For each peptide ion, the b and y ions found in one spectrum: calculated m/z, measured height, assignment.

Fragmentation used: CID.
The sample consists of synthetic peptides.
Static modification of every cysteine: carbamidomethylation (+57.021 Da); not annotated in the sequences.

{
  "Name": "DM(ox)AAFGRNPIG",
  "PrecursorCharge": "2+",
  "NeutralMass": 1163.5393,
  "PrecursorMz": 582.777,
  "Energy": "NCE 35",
  "peaks": {"189.123": [0.01, "y2"], "263.070": [0.06, "b2"], "286.176": [0.10, "y3"], "334.107": [0.10, "b3"], "383.171": [0.01, "b7++"], "400.219": [0.04, "y4"], "405.144": [0.14, "b4"], "440.193": [0.05, "b8++"], "488.719": [0.46, "b9++"], "525.263": [0.03, "y10++"], "545.261": [1.00, "b10++"], "552.212": [0.15, "b5"], "556.320": [0.04, "y5"], "609.234": [0.01, "b6"], "613.342": [0.22, "y6"], "760.410": [0.28, "y7"], "765.335": [0.07, "b7"], "831.447": [0.09, "y8"], "879.378": [0.20, "b8"], "902.484": [0.09, "y9"], "976.431": [0.03, "b9"]}
}

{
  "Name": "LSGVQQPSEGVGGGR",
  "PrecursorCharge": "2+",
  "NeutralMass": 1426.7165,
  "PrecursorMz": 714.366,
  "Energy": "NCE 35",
  "peaks": {"289.162": [0.01, "y3"], "346.183": [0.11, "y4"], "357.213": [0.04, "b4"], "445.252": [0.02, "y5"], "485.272": [0.07, "b5"], "502.273": [0.12, "y6"], "536.263": [0.05, "y11++"], "585.797": [0.03, "y12++"], "613.330": [0.23, "b6"], "614.307": [0.10, "y13++"], "631.316": [0.03, "y7"], "657.823": [0.04, "y14++"], "797.415": [0.02, "b8"], "815.401": [1.00, "y9"], "926.458": [0.10, "b9"], "943.459": [0.24, "y10"], "1071.518": [0.16, "y11"], "1082.548": [0.07, "b11"]}
}

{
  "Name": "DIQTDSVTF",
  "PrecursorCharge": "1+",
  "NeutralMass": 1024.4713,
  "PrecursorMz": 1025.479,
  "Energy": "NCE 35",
  "peaks": {"357.177": [0.02, "b3"], "453.234": [0.02, "y4"], "458.225": [0.06, "b4"], "573.251": [0.10, "b5"], "660.284": [0.15, "b6"], "669.309": [0.07, "y6"], "759.352": [1.00, "b7"], "797.368": [0.12, "y7"], "860.400": [0.94, "b8"], "910.452": [0.04, "y8"]}
}

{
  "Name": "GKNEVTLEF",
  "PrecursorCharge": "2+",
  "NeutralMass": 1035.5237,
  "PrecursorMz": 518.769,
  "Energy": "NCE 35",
  "peaks": {"166.086": [0.30, "y1"], "186.124": [0.05, "b2"], "215.108": [0.03, "b4++"], "295.129": [0.21, "y2"], "315.166": [0.01, "b6++"], "408.213": [0.17, "y3"], "429.209": [0.10, "b4"], "436.230": [0.32, "b8++"], "490.258": [0.02, "y8++"], "509.261": [1.00, "y4"], "528.278": [0.56, "b5"], "608.329": [0.08, "y5"], "629.325": [0.24, "b6"], "737.372": [0.02, "y6"], "742.409": [0.48, "b7"], "851.415": [0.07, "y7"], "871.452": [0.88, "b8"]}
}

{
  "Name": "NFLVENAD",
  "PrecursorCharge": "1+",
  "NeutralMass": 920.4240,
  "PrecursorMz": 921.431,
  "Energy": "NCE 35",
  "peaks": {"375.203": [0.18, "b3"], "448.167": [0.06, "y4"], "474.271": [0.18, "b4"], "547.236": [0.14, "y5"], "603.314": [0.18, "b5"], "660.320": [0.12, "y6"], "717.357": [0.20, "b6"], "788.394": [1.00, "b7"], "807.388": [0.04, "y7"]}
}

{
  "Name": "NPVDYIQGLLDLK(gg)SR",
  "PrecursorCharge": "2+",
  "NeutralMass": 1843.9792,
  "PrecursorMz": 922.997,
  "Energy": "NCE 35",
  "peaks": {"262.151": [0.03, "y2"], "311.171": [0.06, "b3"], "426.198": [0.14, "b4"], "504.289": [0.30, "y3"], "572.328": [0.20, "y9++"], "589.262": [0.21, "b5"], "617.373": [0.42, "y4"], "628.870": [0.02, "y10++"], "702.346": [0.30, "b6"], "710.401": [0.03, "y11++"], "732.400": [0.67, "y5"], "767.915": [0.06, "y12++"], "792.425": [0.02, "b13++"], "817.449": [0.06, "y13++"], "830.404": [0.25, "b7"], "845.484": [0.55, "y6"], "865.975": [0.19, "y14++"], "887.426": [0.10, "b8"], "958.568": [0.18, "y7"], "1000.510": [0.21, "b9"], "1015.589": [1.00, "y8"], "1113.594": [0.17, "b10"], "1143.648": [0.65, "y9"], "1228.621": [0.14, "b11"], "1256.732": [0.30, "y10"], "1341.705": [0.10, "b12"], "1419.795": [0.19, "y11"], "1534.822": [0.25, "y12"], "1583.843": [0.10, "b13"], "1633.891": [0.02, "y13"], "1670.875": [0.02, "b14"]}
}

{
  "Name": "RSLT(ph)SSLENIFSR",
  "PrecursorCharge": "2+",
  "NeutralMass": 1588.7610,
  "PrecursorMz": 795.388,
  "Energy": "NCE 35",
  "peaks": {"244.140": [0.09, "b2"], "262.151": [0.03, "y2"], "357.224": [0.06, "b3"], "409.219": [0.09, "y3"], "522.303": [0.10, "y4"], "538.238": [0.04, "b4"], "591.282": [0.03, "b10++"], "617.279": [0.03, "y10++"], "625.271": [0.04, "b5"], "636.346": [0.25, "y5"], "673.821": [0.04, "y11++"], "708.332": [0.05, "b12++"], "712.303": [0.05, "b6"], "717.337": [0.05, "y12++"], "765.389": [0.11, "y6"], "825.387": [0.03, "b7"], "878.473": [0.09, "y7"], "954.429": [0.09, "b8"], "965.505": [0.19, "y8"], "1052.537": [1.00, "y9"], "1068.472": [0.06, "b9"], "1181.556": [0.09, "b10"], "1233.551": [0.04, "y10"], "1328.625": [0.04, "b11"], "1346.635": [0.23, "y11"], "1415.657": [0.02, "b12"], "1433.667": [0.01, "y12"]}
}

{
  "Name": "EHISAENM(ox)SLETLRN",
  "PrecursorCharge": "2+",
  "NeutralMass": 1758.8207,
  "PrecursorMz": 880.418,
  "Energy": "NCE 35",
  "peaks": {"267.109": [0.10, "b2"], "289.162": [0.06, "y2"], "380.193": [0.17, "b3"], "391.177": [0.06, "b7++"], "402.246": [0.11, "y3"], "416.730": [0.06, "y7++"], "467.225": [0.05, "b4"], "490.247": [0.03, "y8++"], "503.294": [0.33, "y4"], "508.211": [0.03, "b9++"], "538.262": [0.14, "b5"], "547.269": [0.06, "y9++"], "564.753": [0.02, "b10++"], "611.790": [0.04, "y10++"], "632.336": [0.23, "y5"], "647.309": [0.06, "y11++"], "667.305": [0.19, "b6"], "679.798": [0.01, "b12++"], "736.340": [0.05, "b13++"], "745.420": [0.18, "y6"], "747.367": [0.26, "y13++"], "781.348": [0.13, "b7"], "814.391": [0.56, "b14++"], "815.896": [1.00, "y14++"], "832.452": [0.60, "y7"], "928.383": [0.04, "b8"], "979.488": [0.17, "y8"], "1015.415": [0.02, "b9"], "1093.531": [0.51, "y9"], "1128.499": [0.08, "b10"], "1222.573": [0.18, "y10"], "1257.542": [0.24, "b11"], "1293.610": [0.24, "y11"], "1358.589": [0.03, "b12"], "1380.642": [0.51, "y12"], "1471.673": [0.10, "b13"], "1493.726": [0.11, "y13"]}
}

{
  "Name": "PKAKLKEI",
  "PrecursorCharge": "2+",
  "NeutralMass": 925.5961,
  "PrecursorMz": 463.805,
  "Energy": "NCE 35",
  "peaks": {"226.155": [0.38, "b2"], "261.145": [0.05, "y2"], "297.192": [0.10, "b3"], "333.737": [0.22, "b6++"], "389.239": [0.75, "y3"], "398.258": [0.91, "b7++"], "415.279": [0.34, "y7++"], "425.287": [0.12, "b4"], "502.324": [0.10, "y4"], "538.371": [0.14, "b5"], "630.419": [0.20, "y5"], "666.466": [0.38, "b6"], "701.456": [1.00, "y6"], "795.509": [0.05, "b7"], "829.551": [0.10, "y7"]}
}

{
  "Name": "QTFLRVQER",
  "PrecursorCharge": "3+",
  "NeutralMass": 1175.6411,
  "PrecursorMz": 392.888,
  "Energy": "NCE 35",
  "peaks": {"175.119": [0.14, "y1"], "230.114": [0.02, "b2"], "266.148": [0.02, "y4++"], "304.162": [0.06, "y2"], "344.198": [0.74, "y5++"], "373.221": [0.08, "b6++"], "377.182": [0.01, "b3"], "400.741": [0.33, "y6++"], "432.220": [0.12, "y3"], "474.275": [1.00, "y7++"], "501.772": [0.13, "b8++"], "524.799": [0.11, "y8++"], "531.289": [0.10, "y4"]}
}

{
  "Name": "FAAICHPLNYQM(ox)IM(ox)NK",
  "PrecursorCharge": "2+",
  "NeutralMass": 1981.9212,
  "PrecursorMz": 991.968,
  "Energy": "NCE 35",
  "peaks": {"403.234": [0.08, "b4"], "408.191": [0.11, "y3"], "455.734": [0.03, "b8++"], "512.755": [0.01, "b9++"], "521.275": [0.04, "y4"], "537.241": [0.03, "y8++"], "563.265": [0.09, "b5"], "594.287": [0.02, "b10++"], "642.310": [0.05, "y10++"], "668.311": [0.03, "y5"], "700.324": [0.60, "b6"], "710.839": [0.08, "y11++"], "731.834": [0.06, "b12++"], "788.376": [0.09, "b13++"], "790.855": [0.10, "y12++"], "796.369": [0.02, "y6"], "797.376": [0.07, "b7"], "847.397": [0.08, "y13++"], "861.894": [0.08, "b14++"], "882.915": [0.19, "y14++"], "910.460": [0.25, "b8"], "918.434": [0.13, "y15++"], "959.432": [0.25, "y7"], "1024.503": [0.12, "b9"], "1073.475": [0.06, "y8"], "1186.559": [0.05, "y9"], "1187.567": [0.07, "b10"], "1283.612": [1.00, "y10"], "1315.625": [0.20, "b11"], "1420.671": [0.16, "y11"], "1462.661": [0.09, "b12"], "1575.745": [0.17, "b13"], "1580.702": [0.15, "y12"], "1693.786": [0.02, "y13"], "1722.780": [0.03, "b14"]}
}

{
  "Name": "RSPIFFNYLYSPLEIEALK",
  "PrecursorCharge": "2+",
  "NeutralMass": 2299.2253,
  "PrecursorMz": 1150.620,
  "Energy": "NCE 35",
  "peaks": {"331.234": [0.04, "y3"], "454.277": [0.06, "b4"], "460.277": [0.10, "y4"], "569.806": [0.02, "b9++"], "573.361": [0.22, "y5"], "601.346": [0.08, "b5"], "651.338": [0.04, "b10++"], "694.854": [0.05, "b11++"], "702.403": [0.08, "y6"], "743.380": [0.03, "b12++"], "748.414": [0.12, "b6"], "799.922": [0.04, "b13++"], "815.487": [0.03, "y7"], "850.451": [0.03, "y14++"], "862.457": [0.15, "b7"], "864.443": [0.18, "b14++"], "912.540": [0.46, "y8"], "920.985": [0.07, "b15++"], "980.527": [0.03, "y16++"], "985.507": [0.08, "b16++"], "999.572": [0.38, "y9"], "1021.025": [0.18, "b17++"], "1025.520": [0.31, "b8"], "1029.053": [0.01, "y17++"], "1077.567": [0.07, "b18++"], "1138.604": [0.39, "b9"], "1162.635": [0.10, "y10"], "1275.719": [0.16, "y11"], "1301.668": [0.99, "b10"], "1388.700": [1.00, "b11"], "1438.783": [0.07, "y12"], "1485.753": [0.02, "b12"], "1552.826": [0.06, "y13"], "1598.837": [0.19, "b13"], "1699.894": [0.06, "y14"], "1727.879": [0.40, "b14"], "1840.963": [0.17, "b15"], "1846.963": [0.05, "y15"], "1970.006": [0.23, "b16"]}
}

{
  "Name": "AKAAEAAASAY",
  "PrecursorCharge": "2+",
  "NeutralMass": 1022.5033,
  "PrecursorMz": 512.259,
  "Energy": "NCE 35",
  "peaks": {"182.081": [0.36, "y1"], "200.139": [0.05, "b2"], "253.118": [0.25, "y2"], "271.176": [0.02, "b3"], "340.150": [0.23, "y3"], "342.214": [0.14, "b4"], "386.203": [0.18, "b9++"], "411.187": [0.30, "y4"], "421.722": [0.32, "b10++"], "471.256": [0.32, "b5"], "476.740": [0.16, "y10++"], "482.225": [0.34, "y5"], "542.293": [0.23, "b6"], "553.262": [0.20, "y6"], "613.330": [0.41, "b7"], "682.304": [0.16, "y7"], "684.367": [0.57, "b8"], "753.341": [0.14, "y8"], "771.400": [0.41, "b9"], "824.378": [0.23, "y9"], "842.437": [1.00, "b10"]}
}

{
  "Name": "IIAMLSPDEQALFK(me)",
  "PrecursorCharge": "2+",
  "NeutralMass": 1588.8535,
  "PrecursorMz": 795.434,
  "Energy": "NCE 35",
  "peaks": {"298.213": [0.05, "b3"], "308.197": [0.04, "y2"], "421.281": [0.01, "y3"], "429.253": [0.23, "b4"], "432.727": [0.02, "y7++"], "481.253": [0.02, "y8++"], "492.318": [0.01, "y4"], "524.769": [0.03, "y9++"], "542.337": [0.18, "b5"], "581.311": [0.09, "y10++"], "620.377": [0.02, "y5"], "629.369": [0.15, "b6"], "646.831": [0.11, "y11++"], "682.350": [0.26, "y12++"], "726.422": [0.04, "b7"], "738.892": [0.05, "y13++"], "749.419": [0.10, "y6"], "864.446": [0.04, "y7"], "961.499": [0.87, "y8"], "1048.531": [1.00, "y9"], "1098.550": [0.03, "b10"], "1161.615": [0.31, "y10"], "1169.587": [0.01, "b11"], "1282.671": [0.06, "b12"], "1292.656": [0.06, "y11"], "1363.693": [0.07, "y12"], "1429.740": [0.04, "b13"]}
}